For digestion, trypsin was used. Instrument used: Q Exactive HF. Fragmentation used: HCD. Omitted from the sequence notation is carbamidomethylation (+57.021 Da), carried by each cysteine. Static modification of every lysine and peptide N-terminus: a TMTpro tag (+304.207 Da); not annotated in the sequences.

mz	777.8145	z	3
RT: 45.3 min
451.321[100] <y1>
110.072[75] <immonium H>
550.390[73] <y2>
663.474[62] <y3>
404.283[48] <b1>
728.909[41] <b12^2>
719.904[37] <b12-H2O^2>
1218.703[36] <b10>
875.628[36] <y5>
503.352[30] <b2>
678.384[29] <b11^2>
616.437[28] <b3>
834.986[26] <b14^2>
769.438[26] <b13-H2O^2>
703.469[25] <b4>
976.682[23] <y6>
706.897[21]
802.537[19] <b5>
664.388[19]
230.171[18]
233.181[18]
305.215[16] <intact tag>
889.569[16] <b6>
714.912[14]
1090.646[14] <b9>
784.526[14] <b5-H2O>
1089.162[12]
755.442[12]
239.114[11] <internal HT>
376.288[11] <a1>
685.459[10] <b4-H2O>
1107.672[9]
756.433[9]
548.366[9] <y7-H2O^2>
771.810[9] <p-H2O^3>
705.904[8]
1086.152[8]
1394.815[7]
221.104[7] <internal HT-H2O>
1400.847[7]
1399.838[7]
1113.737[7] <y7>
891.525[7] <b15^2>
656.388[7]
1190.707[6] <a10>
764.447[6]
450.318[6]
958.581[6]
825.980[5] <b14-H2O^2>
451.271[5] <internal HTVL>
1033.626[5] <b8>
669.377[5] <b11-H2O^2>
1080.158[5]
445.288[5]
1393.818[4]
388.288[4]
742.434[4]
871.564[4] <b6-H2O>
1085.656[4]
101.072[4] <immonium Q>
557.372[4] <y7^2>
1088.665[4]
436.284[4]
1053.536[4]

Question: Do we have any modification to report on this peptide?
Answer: No modifications to list.

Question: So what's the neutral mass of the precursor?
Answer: In daltons, 2330.422, from (m/z − 1.00728) × 3.

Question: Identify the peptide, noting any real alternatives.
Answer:
* VVLSVSSGGQHTVLLVK [almost certain]

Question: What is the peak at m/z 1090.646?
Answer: The identity of the m/z 1090.646 peak is b9: the first 9 residues (VVLSVSSGG), charge 1+.

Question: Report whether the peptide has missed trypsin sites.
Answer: Zero.